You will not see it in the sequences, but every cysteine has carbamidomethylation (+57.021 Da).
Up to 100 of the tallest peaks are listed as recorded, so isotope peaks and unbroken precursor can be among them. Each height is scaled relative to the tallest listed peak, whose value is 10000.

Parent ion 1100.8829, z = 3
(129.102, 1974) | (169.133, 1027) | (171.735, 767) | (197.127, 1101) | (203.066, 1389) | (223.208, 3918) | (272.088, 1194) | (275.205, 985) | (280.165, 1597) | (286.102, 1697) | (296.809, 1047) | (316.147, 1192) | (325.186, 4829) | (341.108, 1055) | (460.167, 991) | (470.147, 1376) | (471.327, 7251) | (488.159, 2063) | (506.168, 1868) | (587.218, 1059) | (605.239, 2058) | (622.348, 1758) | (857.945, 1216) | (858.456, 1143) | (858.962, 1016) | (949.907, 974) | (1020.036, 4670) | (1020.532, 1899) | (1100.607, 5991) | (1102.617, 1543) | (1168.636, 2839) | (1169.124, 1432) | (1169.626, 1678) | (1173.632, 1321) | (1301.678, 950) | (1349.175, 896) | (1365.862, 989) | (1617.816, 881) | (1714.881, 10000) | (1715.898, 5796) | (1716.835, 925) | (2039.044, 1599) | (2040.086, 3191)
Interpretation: SDSSEVSATTPSLPVQPQSTQASLQTSDPVKK - 90%
PTMs: none; Molecular formula: C138H230N38O55; Error: -3.0 ppm; Intensity explained: 67%; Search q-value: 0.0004; Source protein: Nuclear pore complex protein Nup214 (Nup214, Q80U93); Residues: 1518-1549; Species: Mus musculus; Precursor neutral mass: 3299.627 Da
Peak identities:
1714.881 y16
471.327 y4
1715.898 y16 M+1
325.186 internal PVQ
1020.036 y19++
1168.636 y22++
488.159 b5-H2O
605.239 b6
129.102 y1-H2O
1020.532 y19++ M+1
506.168 b5
622.348 internal PSLPVQ
2039.044 y19
1102.617 y10
203.066 b2
1173.632 y11
857.945 y16++
272.088 b3-H2O
316.147 internal SEV
197.127 internal PV
587.218 b6-H2O
169.133 internal PV-CO
275.205 y2
1301.678 y12
1617.816 y15

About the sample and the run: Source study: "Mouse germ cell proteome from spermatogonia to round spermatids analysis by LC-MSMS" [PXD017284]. The analysed material came from Mus musculus. Sample details: material: male germ cells; fraction: fraction 2. Proteolytic enzyme: trypsin. Run on Q Exactive HF, fragmented with HCD.